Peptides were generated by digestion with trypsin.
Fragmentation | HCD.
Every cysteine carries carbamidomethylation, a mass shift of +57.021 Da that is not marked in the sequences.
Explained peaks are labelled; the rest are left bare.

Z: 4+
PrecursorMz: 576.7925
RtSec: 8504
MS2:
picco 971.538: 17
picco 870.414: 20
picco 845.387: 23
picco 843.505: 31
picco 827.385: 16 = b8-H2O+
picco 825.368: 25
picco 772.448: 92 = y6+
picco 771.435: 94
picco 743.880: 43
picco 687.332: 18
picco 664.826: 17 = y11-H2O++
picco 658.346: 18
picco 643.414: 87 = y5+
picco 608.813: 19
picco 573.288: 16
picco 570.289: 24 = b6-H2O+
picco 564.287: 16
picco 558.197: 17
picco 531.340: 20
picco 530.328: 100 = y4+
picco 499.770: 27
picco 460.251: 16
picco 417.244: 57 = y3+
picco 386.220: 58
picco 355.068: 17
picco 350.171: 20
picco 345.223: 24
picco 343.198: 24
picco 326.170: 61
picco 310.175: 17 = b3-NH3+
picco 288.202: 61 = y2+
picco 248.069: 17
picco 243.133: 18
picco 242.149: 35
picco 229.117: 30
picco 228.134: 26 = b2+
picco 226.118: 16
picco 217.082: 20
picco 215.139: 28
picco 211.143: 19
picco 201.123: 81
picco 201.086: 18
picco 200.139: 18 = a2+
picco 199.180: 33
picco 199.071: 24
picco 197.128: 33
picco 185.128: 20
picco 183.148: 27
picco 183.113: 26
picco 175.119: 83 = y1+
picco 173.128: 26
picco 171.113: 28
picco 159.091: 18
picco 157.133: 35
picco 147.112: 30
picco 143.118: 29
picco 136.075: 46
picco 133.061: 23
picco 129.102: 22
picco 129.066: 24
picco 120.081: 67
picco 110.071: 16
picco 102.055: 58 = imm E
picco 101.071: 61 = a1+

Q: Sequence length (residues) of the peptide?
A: 20 residues in total.

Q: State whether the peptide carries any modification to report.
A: Nope.

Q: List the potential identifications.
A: QVVSSSEQLQSCQAEIIELR
Assignment confidence: very strong

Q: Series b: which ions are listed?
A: b2.

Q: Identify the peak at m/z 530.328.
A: The peak at m/z 530.328 comes from y4+, that is, the last 4 residues (IELR), charge 1+.

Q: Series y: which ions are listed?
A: y1, y2, y3, y4, y5 and y6.